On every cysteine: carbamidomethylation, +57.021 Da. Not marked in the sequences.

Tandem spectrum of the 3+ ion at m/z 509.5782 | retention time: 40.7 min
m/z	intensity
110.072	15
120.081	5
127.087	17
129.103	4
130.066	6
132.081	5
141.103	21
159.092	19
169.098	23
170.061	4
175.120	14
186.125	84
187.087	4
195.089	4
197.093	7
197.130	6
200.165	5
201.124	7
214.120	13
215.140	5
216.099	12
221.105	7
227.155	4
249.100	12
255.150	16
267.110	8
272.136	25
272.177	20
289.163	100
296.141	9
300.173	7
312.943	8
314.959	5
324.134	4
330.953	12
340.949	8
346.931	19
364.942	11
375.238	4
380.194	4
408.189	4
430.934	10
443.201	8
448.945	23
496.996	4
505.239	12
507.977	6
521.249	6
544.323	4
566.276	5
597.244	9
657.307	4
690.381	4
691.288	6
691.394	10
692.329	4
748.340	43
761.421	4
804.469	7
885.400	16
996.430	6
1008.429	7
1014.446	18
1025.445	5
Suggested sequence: NVWIEHGWTDNR (99%)
Share of listed intensity explained: 57% | Bonds covered: 7 of 11 | Precursor neutral mass: 1525.713 Da | Stretches of unproven order: N1-V2, W3-I4, G7-W8, T9-D10
Assigned peaks: Imm-H = 110.072, Imm-W = 159.092, y1 = 175.120, a2 = 186.125, int HG = 195.089, b2-NH3 = 197.093, b2 = 214.120, int EH-H2O = 249.100, int EH = 267.110, y2-NH3 = 272.136, int WI-CO = 272.177, y2 = 289.163, int WI = 300.173, int EHG = 324.134, int IEH = 380.194, y7^2 = 443.201, y4 = 505.239, int WIEH = 566.276, y10^2 = 657.307, y6 = 748.340, y7 = 885.400, y8-H2O = 996.430, y8 = 1014.446

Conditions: Organism: Homo sapiens. Tandem mass spectra were obtained by HCD.